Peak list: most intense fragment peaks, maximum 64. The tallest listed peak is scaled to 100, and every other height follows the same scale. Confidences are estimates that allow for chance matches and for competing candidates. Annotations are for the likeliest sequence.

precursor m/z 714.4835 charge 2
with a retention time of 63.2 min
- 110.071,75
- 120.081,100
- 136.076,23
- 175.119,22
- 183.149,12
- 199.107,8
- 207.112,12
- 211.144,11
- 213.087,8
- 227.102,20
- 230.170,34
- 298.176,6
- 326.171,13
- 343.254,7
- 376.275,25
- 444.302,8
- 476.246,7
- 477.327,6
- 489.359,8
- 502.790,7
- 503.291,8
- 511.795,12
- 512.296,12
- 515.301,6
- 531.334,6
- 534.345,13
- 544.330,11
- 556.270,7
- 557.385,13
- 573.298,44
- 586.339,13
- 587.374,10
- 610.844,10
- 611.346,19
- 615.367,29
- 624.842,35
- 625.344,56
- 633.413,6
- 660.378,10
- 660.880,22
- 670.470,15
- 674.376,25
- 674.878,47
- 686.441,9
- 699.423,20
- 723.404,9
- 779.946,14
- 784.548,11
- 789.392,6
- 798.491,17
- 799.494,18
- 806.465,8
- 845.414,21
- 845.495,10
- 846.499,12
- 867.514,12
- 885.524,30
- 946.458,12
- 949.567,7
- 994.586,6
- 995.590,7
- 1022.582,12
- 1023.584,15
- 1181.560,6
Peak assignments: 230.170 is cleaved tag | 343.254 is b1 | 376.275 is y1 | 444.302 is b2 | 531.334 is b3 | 557.385 is y3-NH3 | 670.470 is y4-NH3 | 784.548 is y5
First choice: (tmt)-LTSLPIVVK(tmt)
Estimated confidence: very likely, 90%
Modified residues: a TMT 6/10/11-plex tag on the N-terminus and a TMT 6/10/11-plex tag on K9; Molecular formula: C62[13C]8H124N12[15N]2O16; Calculated mass: 1426.9529 Da; Precursor mass error: -0.3 ppm; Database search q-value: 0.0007; Protein match: 2-Hydroxyacid oxidase 1 (Hao1, Q9WU19); Neutral mass: 1426.952 Da
Likely also present: (tmt)-VGEALVSHPEVPLISFTGSQPTAER, charge 4, m/z 713.38; its peaks: 175.119 is y1 | 476.246 is y4 | 515.301 is b3 | 573.298 is y5 | 586.339 is b4 | 699.423 is b5 | 798.491 is b6 | 845.414 is y8 | 885.524 is b7 | 946.458 is y9 | 1022.582 is b8

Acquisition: The analysed material came from Mus musculus. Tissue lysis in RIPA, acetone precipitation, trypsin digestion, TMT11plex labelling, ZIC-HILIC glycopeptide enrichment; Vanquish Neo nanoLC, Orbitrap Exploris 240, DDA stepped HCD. The sample: strain: C57BL/6N; sex: male and female mixed in TMT set. Proteolysis: trypsin. Instrument: Orbitrap Exploris 240 (fragmentation by HCD).